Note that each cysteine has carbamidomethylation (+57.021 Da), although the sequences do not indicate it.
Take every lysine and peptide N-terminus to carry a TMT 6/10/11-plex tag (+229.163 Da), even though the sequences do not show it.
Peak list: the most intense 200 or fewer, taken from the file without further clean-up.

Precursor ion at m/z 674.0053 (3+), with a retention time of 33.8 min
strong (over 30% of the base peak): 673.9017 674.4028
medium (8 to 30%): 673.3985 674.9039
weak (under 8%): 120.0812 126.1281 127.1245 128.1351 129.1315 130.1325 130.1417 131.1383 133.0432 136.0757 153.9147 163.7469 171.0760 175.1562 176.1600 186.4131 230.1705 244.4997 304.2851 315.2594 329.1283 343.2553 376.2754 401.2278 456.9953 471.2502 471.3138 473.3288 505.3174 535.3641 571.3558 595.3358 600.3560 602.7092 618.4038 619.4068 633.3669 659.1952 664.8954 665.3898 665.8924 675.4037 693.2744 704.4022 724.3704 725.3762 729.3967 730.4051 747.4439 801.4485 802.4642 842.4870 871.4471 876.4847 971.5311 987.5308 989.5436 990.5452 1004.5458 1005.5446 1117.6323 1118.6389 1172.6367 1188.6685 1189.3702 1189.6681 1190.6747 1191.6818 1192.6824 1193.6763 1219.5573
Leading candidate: YTTEFCSTPACPK, very strong
Modified residues: only the fixed ones
Formula: C83[13C]8H140N18[15N]2O27S2
Calculated mass: 2018.9847 Da
Precursor mass error: +4.6 ppm
Intensity explained: 19%
Bonds covered: 9 of 12
Protein's organism: Rattus norvegicus
Observed mass: 2018.994 Da
Peak assignments: y1 +K 376.2754; y2 +P 473.3288; y3 +C 633.3669; y4 +A 704.4022; y5 +P 801.4485; y5++ 401.2278; y7 +ST 989.5436; b3 +YTT 595.3358; b4 +E 724.3704; b5 +F 871.4471; b8 +CST 1219.5573; y7-H2O 971.5311; int PAC 329.1283; F immonium 120.0812; C(cam) immonium 133.0432; Y immonium 136.0757; whole tag 230.1705; reporter 126.1281; reporter 127.1245; reporter 128.1351; reporter 129.1315; reporter 130.1325; reporter 130.1417; reporter 131.1383; b4 isotope 725.3762; y7 isotope 990.5452

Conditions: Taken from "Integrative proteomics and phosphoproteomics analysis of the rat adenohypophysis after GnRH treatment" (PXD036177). This sample is of Rattus norvegicus origin. Experimental condition: material: adenohypophysis; multiplexed conditions: negative control and GnRH (gonadorelin) treated. The peptides result from digestion with trypsin. Spectra from Q Exactive HF, fragmentation method HCD.